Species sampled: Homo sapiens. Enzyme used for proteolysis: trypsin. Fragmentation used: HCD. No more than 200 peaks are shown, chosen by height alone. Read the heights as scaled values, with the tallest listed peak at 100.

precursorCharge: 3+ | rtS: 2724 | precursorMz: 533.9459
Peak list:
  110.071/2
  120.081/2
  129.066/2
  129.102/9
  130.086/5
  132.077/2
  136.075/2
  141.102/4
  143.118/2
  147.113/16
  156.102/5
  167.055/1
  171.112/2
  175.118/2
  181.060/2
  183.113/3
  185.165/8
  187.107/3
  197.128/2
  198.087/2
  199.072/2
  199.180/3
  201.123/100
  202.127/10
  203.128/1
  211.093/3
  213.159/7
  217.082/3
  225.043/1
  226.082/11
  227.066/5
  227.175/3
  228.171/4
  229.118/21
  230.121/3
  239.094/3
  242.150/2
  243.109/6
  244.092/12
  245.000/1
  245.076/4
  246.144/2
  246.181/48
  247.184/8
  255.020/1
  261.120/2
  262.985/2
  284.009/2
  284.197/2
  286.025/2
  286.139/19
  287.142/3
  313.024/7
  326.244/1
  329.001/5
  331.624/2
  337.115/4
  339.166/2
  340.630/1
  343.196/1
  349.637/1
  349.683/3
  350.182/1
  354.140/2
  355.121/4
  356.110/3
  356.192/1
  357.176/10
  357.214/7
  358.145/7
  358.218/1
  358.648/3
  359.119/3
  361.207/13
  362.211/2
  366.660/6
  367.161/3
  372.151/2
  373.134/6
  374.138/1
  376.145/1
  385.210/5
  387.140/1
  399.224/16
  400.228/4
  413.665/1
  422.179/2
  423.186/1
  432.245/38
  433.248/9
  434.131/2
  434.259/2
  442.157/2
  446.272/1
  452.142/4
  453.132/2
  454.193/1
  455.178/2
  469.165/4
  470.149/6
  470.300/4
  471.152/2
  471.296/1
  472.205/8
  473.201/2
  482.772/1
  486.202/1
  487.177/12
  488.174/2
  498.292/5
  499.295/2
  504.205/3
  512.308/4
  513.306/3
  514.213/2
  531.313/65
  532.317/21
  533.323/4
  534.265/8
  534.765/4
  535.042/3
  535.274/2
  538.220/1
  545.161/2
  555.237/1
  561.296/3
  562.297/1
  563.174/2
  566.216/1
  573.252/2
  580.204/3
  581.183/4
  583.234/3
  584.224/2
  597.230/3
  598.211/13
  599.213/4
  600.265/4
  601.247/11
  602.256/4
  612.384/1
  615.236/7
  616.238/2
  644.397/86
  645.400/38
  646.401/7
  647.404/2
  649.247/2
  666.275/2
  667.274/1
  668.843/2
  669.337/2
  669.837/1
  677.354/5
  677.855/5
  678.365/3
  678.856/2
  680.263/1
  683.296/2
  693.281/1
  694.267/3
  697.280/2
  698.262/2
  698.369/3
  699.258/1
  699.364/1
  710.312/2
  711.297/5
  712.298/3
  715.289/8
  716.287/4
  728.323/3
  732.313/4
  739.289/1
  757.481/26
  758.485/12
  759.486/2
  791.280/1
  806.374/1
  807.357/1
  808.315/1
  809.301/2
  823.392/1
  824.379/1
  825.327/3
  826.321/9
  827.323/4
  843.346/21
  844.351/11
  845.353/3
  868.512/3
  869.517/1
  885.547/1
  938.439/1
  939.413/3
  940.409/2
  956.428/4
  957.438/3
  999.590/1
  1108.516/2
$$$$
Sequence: DIQDENQLLVADVK
Estimated probability: 0.99
Mods: none
Intensity explained: 73%
Bond coverage: 12 of 13
From protein: Syntaxin-11 (STX11, O75558)
Position in protein: 50-63
Protein's organism: Homo sapiens
Residues whose order the peaks leave open: D1-I2
Ion assignments: 147.113 -> y1 | 246.181 -> y2 | 361.207 -> y3 | 432.245 -> y4 | 531.313 -> y5 | 644.397 -> y6 | 757.481 -> y7 | 885.547 -> y8 | 999.590 -> y9 | 229.118 -> b2 | 357.176 -> b3 | 472.205 -> b4 | 601.247 -> b5 | 715.289 -> b6 | 843.346 -> b7 | 956.428 -> b8 | 129.102 -> y1-H2O | 130.086 -> y1-NH3 | 228.171 -> y2-H2O | 343.196 -> y3-H2O | 868.512 -> y8-NH3 | 677.354 -> y12-H2O^2 | 339.166 -> b3-H2O | 454.193 -> b4-H2O | 455.178 -> b4-NH3 | 583.234 -> b5-H2O | 584.224 -> b5-NH3 | 697.280 -> b6-H2O | 698.262 -> b6-NH3 | 826.321 -> b7-NH3 | 939.413 -> b8-NH3 | 201.123 -> a2 | 573.252 -> a5 | 143.118 -> int(VA-CO) | 171.112 -> int(VA) | 185.165 -> int(LV-CO) | 199.180 -> int(LL-CO) | 213.159 -> int(LV) | 217.082 -> int(DE-CO) | 227.066 -> int(DE-H2O) | 227.175 -> int(LL) | 242.150 -> int(IQ) | 243.109 -> int(NQ) | 244.092 -> int(QD) | 245.076 -> int(DE) | 284.197 -> int(LVA) | 286.139 -> int(VAD) | 326.244 -> int(LLV) | 354.140 -> int(ENQ-H2O) | 356.192 -> int(NQL) | 359.119 -> int(DEN) | 372.151 -> int(ENQ) | 373.134 -> int(QDE) | 385.210 -> int(VADV) | 399.224 -> int(LVAD) | 487.177 -> int(QDEN) | 202.127 -> a2+i | 203.128 -> a2+2i | 230.121 -> b2+i | 247.184 -> y2+i | 287.142 -> int(VAD)+i | 362.211 -> y3+i | 374.138 -> int(QDE)+i | 400.228 -> int(LVAD)+i | 433.248 -> y4+i | 532.317 -> y5+i | 533.323 -> y5+2i | 602.256 -> b5+i | 645.400 -> y6+i | 646.401 -> y6+2i | 647.404 -> y6+3i | 677.855 -> y12-H2O^2+i | 716.287 -> b6+i | 758.485 -> y7+i | 759.486 -> y7+2i | 827.323 -> b7-NH3+i | 844.351 -> b7+i | 845.353 -> b7+2i | 869.517 -> y8-NH3+i | 940.409 -> b8-NH3+i | 957.438 -> b8+i